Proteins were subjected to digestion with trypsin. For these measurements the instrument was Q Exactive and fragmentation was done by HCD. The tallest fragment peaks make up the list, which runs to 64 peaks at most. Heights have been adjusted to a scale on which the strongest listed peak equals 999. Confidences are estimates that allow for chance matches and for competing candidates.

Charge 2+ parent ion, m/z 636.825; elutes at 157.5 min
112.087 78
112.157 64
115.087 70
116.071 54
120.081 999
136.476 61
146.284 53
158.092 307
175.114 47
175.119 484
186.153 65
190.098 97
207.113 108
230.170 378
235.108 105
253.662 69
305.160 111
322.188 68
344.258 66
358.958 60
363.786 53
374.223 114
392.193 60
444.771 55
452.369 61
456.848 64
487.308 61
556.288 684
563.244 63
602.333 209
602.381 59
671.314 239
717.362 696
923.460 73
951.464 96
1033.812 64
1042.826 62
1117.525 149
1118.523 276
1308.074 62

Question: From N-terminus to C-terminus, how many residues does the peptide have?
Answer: The peptide is 9 residues long.

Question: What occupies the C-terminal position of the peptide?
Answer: Arginine, R.

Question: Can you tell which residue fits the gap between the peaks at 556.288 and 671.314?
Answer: The residue mass of aspartate (D) is 115.027, which matches the gap of 115.026.

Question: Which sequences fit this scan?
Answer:
1) [+229.1629]-GSLDDFSFR - 0.99

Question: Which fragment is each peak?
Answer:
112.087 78 imm(R-17)
112.157 64 none
115.087 70 none
116.071 54 none
120.081 999 imm(F)
136.476 61 none
146.284 53 none
158.092 307 y1-17
175.114 47 none
175.119 484 y1
186.153 65 none
190.098 97 none
207.113 108 internal FS-28
230.170 378 whole tag
235.108 105 internal FS
253.662 69 none
305.160 111 y2-17
322.188 68 y2
344.258 66 none
358.958 60 none
363.786 53 none
374.223 114 b2
392.193 60 y3-17
444.771 55 none
452.369 61 none
456.848 64 none
487.308 61 b3
556.288 684 y4
563.244 63 none
602.333 209 b4
602.381 59 none
671.314 239 y5
717.362 696 b5
923.460 73 none
951.464 96 b7
1033.812 64 none
1042.826 62 none
1117.525 149 none
1118.523 276 none
1308.074 62 none

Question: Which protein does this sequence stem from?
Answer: Fibrinogen A-alpha chain (O97644), residues 280 to 288 (shared; other genes: 1).

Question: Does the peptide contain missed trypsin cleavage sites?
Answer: No, none.

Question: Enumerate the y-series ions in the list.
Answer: y1, y2, y4 and y5.

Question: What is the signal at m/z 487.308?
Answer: m/z 487.308 = b3; the first 3 residues (GSL), charge 1+.